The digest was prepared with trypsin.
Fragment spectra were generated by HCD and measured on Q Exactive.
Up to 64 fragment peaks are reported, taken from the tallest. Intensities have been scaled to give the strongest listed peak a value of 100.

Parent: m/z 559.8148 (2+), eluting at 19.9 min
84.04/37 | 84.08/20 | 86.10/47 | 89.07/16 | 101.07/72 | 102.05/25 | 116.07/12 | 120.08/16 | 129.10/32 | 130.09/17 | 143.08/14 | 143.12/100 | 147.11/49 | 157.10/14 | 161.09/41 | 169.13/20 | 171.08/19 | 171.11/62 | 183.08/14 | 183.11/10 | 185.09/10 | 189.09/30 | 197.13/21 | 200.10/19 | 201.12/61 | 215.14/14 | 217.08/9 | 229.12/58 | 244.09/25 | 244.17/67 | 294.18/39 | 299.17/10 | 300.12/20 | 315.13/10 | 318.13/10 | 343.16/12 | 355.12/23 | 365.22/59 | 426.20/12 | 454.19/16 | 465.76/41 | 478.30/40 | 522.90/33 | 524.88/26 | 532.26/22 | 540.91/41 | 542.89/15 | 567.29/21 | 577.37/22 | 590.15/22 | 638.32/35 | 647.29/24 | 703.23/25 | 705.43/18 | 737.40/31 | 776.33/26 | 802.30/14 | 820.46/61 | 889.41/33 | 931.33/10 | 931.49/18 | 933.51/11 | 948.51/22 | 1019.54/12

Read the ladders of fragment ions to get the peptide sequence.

The precursor at m/z 559.8148, charge 2+, has a neutral mass of 1117.615 Da.

y fragments, read from the C-terminus, starting with one water and one proton (19.018):
y1 147.11: +128.09 = K
y2 294.18: +147.07 = F
y3 365.22: +71.04 = A
y4 478.30: +113.08 = L/I
y5 577.37: +99.07 = V
y6 705.43: +128.06 = Q
y7 820.46: +115.03 = D
y8 948.51: +128.05 = Q
y9 1019.54: +71.03 = A
The whole peptide (MH+) lies 99.08 above the last y ion, matching V

b series, reading in from the N-terminus, initial value a proton (1.007):
b2 171.11: +170.10 = tentatively A + V, or G + L/I, order unknown
b3 299.17: +128.06 = Q

For the matched peptide, VAQDQVLAFK, the calculated mass is 1117.613 Da. The mass differences alone cannot distinguish L from I.

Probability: 99%
Fragment ions:
147.11  y1
294.18  y2
365.22  y3
478.30  y4
577.37  y5
705.43  y6
820.46  y7
948.51  y8
1019.54  y9
171.11  b2
299.17  b3
129.10  y1-H2O
130.09  y1-NH3
931.49  y8-NH3
465.76  y8-H2O++
143.12  a2
315.13  internal AQD
343.16  internal DQV
84.04  Imm-Q-NH3
84.08  Imm-K-NH3
86.10  Imm-L/I
101.07  Imm-Q
120.08  Imm-F